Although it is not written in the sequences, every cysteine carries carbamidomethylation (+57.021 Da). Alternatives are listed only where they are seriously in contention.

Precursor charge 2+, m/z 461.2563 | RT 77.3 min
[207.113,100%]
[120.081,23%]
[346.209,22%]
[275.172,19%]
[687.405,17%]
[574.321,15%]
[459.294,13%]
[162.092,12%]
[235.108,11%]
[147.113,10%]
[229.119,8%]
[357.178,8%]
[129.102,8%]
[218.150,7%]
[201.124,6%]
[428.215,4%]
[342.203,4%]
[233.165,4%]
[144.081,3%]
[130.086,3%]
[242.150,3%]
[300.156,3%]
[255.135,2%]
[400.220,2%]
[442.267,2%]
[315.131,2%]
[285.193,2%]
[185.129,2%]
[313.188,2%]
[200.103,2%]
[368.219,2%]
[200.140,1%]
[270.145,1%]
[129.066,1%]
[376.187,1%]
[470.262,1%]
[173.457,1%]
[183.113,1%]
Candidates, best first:
1. SFLDIAGAK [0.99]
Mass error: +1.4 ppm; Cleavages seen: 7 of 8; Protein match: Aminotransferase (aspC, D5RCE4); Precursor neutral mass: 920.498 Da; Residues the ladder does not order: S1-F2
Matched peaks:
[207.113,100%] (a2)
[120.081,23%] (immonium F)
[346.209,22%] (y4)
[275.172,19%] (y3)
[687.405,17%] (y7)
[574.321,15%] (y6)
[459.294,13%] (y5)
[162.092,12%] (unassigned)
[235.108,11%] (b2)
[147.113,10%] (y1)
[229.119,8%] (internal LD)
[357.178,8%] (internal DIAG)
[129.102,8%] (y1-H2O)
[218.150,7%] (y2)
[201.124,6%] (y2-NH3)
[428.215,4%] (unassigned)
[342.203,4%] (internal LDI)
[233.165,4%] (unassigned)
[144.081,3%] (unassigned)
[130.086,3%] (y1-NH3)
[242.150,3%] (internal IAG)
[300.156,3%] (internal DIA)
[255.135,2%] (unassigned)
[400.220,2%] (unassigned)
[442.267,2%] (y5-NH3)
[315.131,2%] (unassigned)
[285.193,2%] (unassigned)
[185.129,2%] (internal IA)
[313.188,2%] (internal IAGA)
[200.103,2%] (internal AGA)
[368.219,2%] (unassigned)
[200.140,1%] (y2-H2O)
[270.145,1%] (unassigned)
[129.066,1%] (internal AG)
[376.187,1%] (internal FLD)
[470.262,1%] (unassigned)
[173.457,1%] (unassigned)
[183.113,1%] (unassigned)

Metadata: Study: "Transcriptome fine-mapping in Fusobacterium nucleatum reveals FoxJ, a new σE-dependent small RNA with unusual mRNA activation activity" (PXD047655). The material is from Fusobacterium nucleatum subsp. nucleatum ATCC 23726. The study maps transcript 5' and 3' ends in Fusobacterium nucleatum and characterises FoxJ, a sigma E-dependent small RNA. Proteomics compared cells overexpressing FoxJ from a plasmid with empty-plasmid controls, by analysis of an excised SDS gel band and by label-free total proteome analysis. Conditions of this sample: strain: ATCC 23726; material: cells; genome: NZ_CP028109.1. The enzyme used for digestion was trypsin. Run on Orbitrap Fusion, fragmented with HCD.